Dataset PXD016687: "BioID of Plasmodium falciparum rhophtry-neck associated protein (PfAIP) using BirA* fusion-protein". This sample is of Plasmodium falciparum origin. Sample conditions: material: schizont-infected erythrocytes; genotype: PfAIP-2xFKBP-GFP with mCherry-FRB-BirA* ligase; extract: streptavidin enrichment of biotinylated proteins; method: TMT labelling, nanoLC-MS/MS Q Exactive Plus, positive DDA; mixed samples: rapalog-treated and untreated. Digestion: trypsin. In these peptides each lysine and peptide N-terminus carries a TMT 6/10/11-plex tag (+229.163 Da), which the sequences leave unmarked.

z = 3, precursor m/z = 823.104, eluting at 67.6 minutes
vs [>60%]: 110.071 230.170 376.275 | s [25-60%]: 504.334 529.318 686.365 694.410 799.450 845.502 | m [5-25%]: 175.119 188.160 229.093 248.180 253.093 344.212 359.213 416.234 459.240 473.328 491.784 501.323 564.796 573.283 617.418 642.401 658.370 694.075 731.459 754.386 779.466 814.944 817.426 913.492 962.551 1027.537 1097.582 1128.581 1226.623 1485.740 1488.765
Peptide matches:
- NDNIINNTIEDHNNLQK (prob. 99%)
Mods: only the fixed ones
Explained intensity: 70%
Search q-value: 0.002
Protein: Uncharacterized protein (PF3D7_0719000, Q8IBR1)
Measured neutral mass: 2466.290 Da
Residues whose order the peaks leave open: none
Ions assigned: {"y1 +K": 376.275, "y2 +Q": 504.334, "y3 +L": 617.418, "y4 +N": 731.459, "y5 +N": 845.502, "y6++ +H": 491.784, "y7 +D": 1097.582, "y8 +E": 1226.623, "b1 +N": 344.212, "b2 +D": 459.240, "b3 +N": 573.283, "b4 +I": 686.365, "b5 +I": 799.450, "b6 +N": 913.492, "b7 +N": 1027.537, "b8 +T": 1128.581, "b11 +IED": 1485.740, "a4": 658.370, "precursor-NH3+++": 817.426, "internal-NN": 229.093, "internal-DH": 253.093, "Imm-H": 110.071, "tag ion": 230.170}